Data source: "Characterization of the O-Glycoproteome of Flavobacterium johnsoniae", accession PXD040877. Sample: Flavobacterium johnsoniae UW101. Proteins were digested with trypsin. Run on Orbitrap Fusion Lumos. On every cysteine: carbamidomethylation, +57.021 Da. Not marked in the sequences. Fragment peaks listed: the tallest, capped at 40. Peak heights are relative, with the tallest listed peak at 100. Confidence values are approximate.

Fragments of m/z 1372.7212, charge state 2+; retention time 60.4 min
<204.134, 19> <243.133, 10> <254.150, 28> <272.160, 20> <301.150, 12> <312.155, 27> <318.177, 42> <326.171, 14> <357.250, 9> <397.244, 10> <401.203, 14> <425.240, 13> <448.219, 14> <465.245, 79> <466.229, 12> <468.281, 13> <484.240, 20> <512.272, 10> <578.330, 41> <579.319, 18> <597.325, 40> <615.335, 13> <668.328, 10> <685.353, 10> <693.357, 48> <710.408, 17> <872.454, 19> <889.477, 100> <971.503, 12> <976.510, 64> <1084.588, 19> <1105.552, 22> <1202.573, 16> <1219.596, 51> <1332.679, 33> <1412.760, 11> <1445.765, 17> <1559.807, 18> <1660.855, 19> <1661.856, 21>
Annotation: y2 +GK at 204.13; y3 +N at 318.18; y4 +F at 465.25; y5 +I at 578.33; y6 +D at 693.36; y8 +PV at 889.48; y9 +S at 976.51; y10 +E at 1105.55; y11 +N at 1219.60; y12 +L at 1332.68; y13 +L at 1445.77; y14 +N at 1559.81; y15 +T at 1660.86; b3 +LSA at 272.16; b6 +LET at 615.34; b9 +IEN at 971.50; b10 +L at 1084.59; b13 +TNL at 1412.76; y3-NH3 at 301.15; y4-NH3 at 448.22; y8-NH3 at 872.45; y11-NH3 at 1202.57; b3-H2O at 254.15; b6-H2O at 597.33; b7-H2O at 710.41; internal-LE at 243.13; internal-PVD at 312.16; internal-SALE at 401.20; internal-PVDI at 425.24; y15 iso1 at 1661.86
Match: LSALETIENLTNLLNESPVDIFNGK (confidence 98%)
Calculated monoisotopic mass: 2743.4280 Da
Mass error: -0.1 ppm
Matched intensity: 87%
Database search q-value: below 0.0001
Protein: Hypothetical lipoprotein (Fjoh_1698, A5FJ83)
Location: 85-109
Protein's organism: Flavobacterium johnsoniae
Precursor neutral mass: 2743.428 Da
Residues whose order the peaks leave open: L1-A3, L4-T6, I7-N9, P18-V19, G24-K25